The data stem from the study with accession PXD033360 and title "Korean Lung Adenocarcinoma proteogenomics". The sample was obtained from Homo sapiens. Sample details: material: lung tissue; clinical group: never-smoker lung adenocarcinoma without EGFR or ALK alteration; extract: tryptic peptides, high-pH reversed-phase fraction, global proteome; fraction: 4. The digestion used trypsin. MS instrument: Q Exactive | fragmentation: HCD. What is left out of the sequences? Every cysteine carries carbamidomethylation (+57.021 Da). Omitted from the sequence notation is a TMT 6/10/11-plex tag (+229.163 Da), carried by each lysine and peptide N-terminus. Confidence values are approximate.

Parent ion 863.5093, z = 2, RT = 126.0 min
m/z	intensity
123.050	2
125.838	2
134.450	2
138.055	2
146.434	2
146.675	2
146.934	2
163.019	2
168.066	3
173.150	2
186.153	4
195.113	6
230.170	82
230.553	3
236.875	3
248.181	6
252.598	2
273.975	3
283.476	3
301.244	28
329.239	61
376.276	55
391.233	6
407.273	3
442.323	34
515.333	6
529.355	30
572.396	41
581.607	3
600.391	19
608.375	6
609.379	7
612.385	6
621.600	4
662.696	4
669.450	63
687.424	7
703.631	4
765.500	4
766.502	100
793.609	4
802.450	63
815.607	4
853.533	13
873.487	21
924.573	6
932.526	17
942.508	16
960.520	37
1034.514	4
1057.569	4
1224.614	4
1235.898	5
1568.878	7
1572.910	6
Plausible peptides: {"VLSASDASPPPVK": 0.99}
PTMs: only the fixed ones; Formula: C72[13C]8H134N16[15N]2O23; Theoretical neutral mass: 1725.0078 Da; Precursor mass error: -2.2 ppm; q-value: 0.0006; Source protein: Basement membrane-specific heparan sulfate proteoglycan core protein (HSPG2, P98160); Species: Homo sapiens; Neutral mass: 1725.004 Da; Peptide ends: one end was not made by the enzyme; Order taken from the database: P11-V12
Peak annotations: 376.276: y1, 572.396: y3, 669.450: y4, 766.502: y5, 853.533: y6, 924.573: y7, 329.239: b1, 442.323: b2, 529.355: b3, 600.391: b4, 687.424: b5, 802.450: b6, 873.487: b7, 960.520: b8, 1057.569: b9, 942.508: b8-H2O, 301.244: a1, 932.526: a8, 195.113: int(PP), 391.233: int(PPPV), 230.170: cleaved tag